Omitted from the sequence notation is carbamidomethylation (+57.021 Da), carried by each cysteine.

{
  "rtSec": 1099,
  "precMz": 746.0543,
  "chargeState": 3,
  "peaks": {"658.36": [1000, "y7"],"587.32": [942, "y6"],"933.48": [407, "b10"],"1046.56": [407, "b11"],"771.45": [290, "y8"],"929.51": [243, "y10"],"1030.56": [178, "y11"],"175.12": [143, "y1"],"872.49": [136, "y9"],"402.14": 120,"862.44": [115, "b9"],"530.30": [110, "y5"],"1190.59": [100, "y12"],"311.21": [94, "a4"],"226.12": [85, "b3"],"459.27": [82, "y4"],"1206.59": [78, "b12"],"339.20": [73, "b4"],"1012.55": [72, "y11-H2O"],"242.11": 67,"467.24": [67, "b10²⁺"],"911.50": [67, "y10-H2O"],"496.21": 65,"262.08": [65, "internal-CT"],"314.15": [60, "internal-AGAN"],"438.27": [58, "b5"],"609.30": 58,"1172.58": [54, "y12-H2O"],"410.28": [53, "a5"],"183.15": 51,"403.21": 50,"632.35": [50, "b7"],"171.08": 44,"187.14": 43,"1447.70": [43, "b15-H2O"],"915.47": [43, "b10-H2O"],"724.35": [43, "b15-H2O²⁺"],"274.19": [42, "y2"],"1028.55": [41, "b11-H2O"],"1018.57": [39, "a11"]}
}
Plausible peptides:
* AGPLVGHTEAICTGTLAGANAVR (prob. 0.99)
Calculated monoisotopic mass: 2235.1430 Da; Precursor error: -0.9 ppm; Bond coverage: 17 of 22; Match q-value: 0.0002; Protein's organism: Tepidanaerobacter acetatoxydans; Neutral mass: 2235.141 Da

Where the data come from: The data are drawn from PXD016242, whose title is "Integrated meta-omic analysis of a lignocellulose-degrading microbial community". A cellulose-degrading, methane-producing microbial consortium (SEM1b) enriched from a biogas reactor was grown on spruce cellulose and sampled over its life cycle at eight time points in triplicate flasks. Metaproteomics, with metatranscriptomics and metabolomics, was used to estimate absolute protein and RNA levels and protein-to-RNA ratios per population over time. Conditions of this sample: organism: SEM1b microbial consortium (Ruminiclostridium thermocellum, Coprothermobacter proteolyticus, Methanothermobacter thermautotrophicus and others); material: cells from culture; medium: spruce cellulose medium; time: 18 h. Proteins were digested with trypsin. Acquired on Q Exactive with HCD.